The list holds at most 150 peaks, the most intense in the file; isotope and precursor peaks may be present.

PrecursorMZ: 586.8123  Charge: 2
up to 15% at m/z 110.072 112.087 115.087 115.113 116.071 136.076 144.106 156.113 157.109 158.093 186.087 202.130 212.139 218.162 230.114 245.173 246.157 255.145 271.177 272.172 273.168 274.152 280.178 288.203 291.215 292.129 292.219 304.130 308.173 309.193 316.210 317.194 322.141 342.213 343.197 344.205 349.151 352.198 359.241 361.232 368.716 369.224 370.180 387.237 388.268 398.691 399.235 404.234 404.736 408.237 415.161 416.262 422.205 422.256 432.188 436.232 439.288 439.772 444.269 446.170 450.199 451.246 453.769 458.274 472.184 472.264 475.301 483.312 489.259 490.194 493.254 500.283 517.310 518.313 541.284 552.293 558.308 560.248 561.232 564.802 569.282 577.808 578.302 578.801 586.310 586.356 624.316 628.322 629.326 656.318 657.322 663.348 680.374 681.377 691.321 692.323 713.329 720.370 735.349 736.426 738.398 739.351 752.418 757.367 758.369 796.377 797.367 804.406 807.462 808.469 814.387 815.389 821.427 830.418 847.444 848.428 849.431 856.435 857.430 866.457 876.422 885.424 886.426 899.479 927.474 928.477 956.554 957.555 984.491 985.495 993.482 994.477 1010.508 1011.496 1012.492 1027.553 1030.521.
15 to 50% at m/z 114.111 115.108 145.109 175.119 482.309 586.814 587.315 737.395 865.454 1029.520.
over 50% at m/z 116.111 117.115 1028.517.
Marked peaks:
m/z 112.087: Imm-R-NH3
m/z 114.111: tag reporter
m/z 115.108: tag reporter
m/z 115.113: tag reporter
m/z 116.111: tag reporter
m/z 117.115: tag reporter
m/z 136.076: Imm-Y
m/z 145.109: whole tag
m/z 157.109: y1-H2O
m/z 158.093: y1-NH3
m/z 175.119: y1
m/z 186.087: internal QG
m/z 230.114: internal TGA
m/z 271.177: y2-NH3
m/z 280.178: a1
m/z 288.203: y2
m/z 304.130: internal GYT-H2O
m/z 308.173: b1
m/z 322.141: internal GYT
m/z 342.213: y3-NH3
m/z 343.197: internal TGAL
m/z 349.151: internal QGY
m/z 359.241: y3
m/z 399.235: y4-NH3
m/z 408.237: a2
m/z 416.262: y4
m/z 436.232: b2
m/z 450.199: internal QGYT
m/z 493.254: b3
m/z 500.283: y5-NH3
m/z 517.310: y5
m/z 518.313: y5 13C
m/z 577.808: precursor-H2O++
m/z 578.302: precursor-NH3++
m/z 578.801: precursor-NH3++ 13C
m/z 586.814: precursor++
m/z 587.315: precursor++ 13C
m/z 628.322: a4
m/z 629.326: a4 13C
m/z 656.318: b4
m/z 657.322: b4 13C
m/z 663.348: y6-NH3
m/z 680.374: y6
m/z 681.377: y6 13C
m/z 720.370: y7-NH3
m/z 737.395: y7
m/z 738.398: y7 13C
m/z 739.351: b5-H2O
m/z 757.367: b5
m/z 758.369: b5 13C
m/z 796.377: b6-H2O
m/z 797.367: b6-NH3
m/z 814.387: b6
m/z 815.389: b6 13C
m/z 847.444: y8-H2O
m/z 848.428: y8-NH3
m/z 849.431: y8-NH3 13C
m/z 857.430: a7
m/z 865.454: y8
m/z 866.457: y8 13C
m/z 885.424: b7
m/z 886.426: b7 13C
Call: (+144.10)-YQGYTGALR [almost certain]
Modifications: an iTRAQ 4-plex tag on the N-terminus
Formula: C50[13C]3H81N14[15N]O15
Calculated monoisotopic mass: 1171.6108 Da
Precursor error: -0.6 ppm
Matched intensity: 60%
Backbone bonds with an ion: 8 of 8
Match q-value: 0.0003
Source protein: Lactotransferrin (Ltf, P08071)
Location: 541-549
Organism: Mus musculus
Residues whose order the peaks leave open: none

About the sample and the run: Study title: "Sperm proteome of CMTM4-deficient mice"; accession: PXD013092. The biological source of the sample is Mus musculus. Proteins were subjected to digestion with trypsin. Run on Q Exactive.